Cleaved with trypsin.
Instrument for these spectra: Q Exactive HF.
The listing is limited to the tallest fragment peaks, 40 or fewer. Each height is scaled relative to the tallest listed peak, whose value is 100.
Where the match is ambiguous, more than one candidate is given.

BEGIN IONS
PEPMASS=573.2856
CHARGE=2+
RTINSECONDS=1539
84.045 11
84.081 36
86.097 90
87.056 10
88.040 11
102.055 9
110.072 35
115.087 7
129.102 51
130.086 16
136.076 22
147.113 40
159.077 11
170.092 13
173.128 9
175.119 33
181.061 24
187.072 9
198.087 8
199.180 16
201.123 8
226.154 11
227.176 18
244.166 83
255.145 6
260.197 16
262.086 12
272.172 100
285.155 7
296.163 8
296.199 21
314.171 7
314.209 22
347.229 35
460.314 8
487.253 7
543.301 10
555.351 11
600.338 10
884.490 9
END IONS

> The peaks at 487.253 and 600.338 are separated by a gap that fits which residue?
The step is 113.085; leucine or isoleucine (L/I) has residue mass 113.084 and matches it.

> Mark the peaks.
y1 = 147.113 | y2 = 244.166 | y4 = 487.253 | y5 = 600.338 | y8 = 884.490 | b2 = 262.086 | y1-H2O = 129.102 | y1-NH3 = 130.086 | y2-H2O = 226.154 | b2-CH4SO = 198.087 | a1 = 87.056 | internal-GNL = 285.155 | immonium Q-NH3 = 84.045 | immonium K-NH3 = 84.081 | immonium L/I = 86.097 | immonium D = 88.040

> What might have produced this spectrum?
#1 NM(+15.99)GNLLQDPK | firm